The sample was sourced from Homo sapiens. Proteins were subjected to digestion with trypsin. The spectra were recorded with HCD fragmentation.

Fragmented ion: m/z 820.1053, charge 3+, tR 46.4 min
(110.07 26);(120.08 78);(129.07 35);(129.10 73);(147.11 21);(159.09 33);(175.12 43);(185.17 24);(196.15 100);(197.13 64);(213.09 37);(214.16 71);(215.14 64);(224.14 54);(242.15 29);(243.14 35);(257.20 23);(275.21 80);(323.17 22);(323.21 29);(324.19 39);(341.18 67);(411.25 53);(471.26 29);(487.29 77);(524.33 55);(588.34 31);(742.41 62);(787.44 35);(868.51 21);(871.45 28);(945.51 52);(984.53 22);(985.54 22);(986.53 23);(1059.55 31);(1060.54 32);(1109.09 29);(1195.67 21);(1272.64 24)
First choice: QIVFLQRPVMWN[+0.9840]SAAQTPDKK
Probability: 90%
Other possibilities: none found
Calculated mass: 2457.2839 Da
Error: +4.2 ppm
Backbone bonds with an ion: 9 of 20
What each peak is: [(147.11, "y1 +K"), (275.21, "y2 +K"), (487.29, "y4 +PD"), (588.34, "y5 +T"), (787.44, "y7 +AQ"), (945.51, "y9 +SA"), (1060.54, "y10 +N[+0.9840]"), (1059.55, "y18^2"), (1109.09, "y19^2 +V"), (242.15, "b2 +QI"), (986.53, "b17^2"), (129.10, "y1-H2O"), (257.20, "y2-H2O"), (224.14, "b2-H2O"), (323.21, "b3-H2O"), (324.19, "b3-NH3"), (471.26, "b4-NH3"), (868.51, "b7-NH3"), (1195.67, "b10-NH3"), (214.16, "a2"), (197.13, "internal PV"), (213.09, "internal PD"), (341.18, "internal PDK"), (120.08, "imm. F"), (159.09, "imm. W")]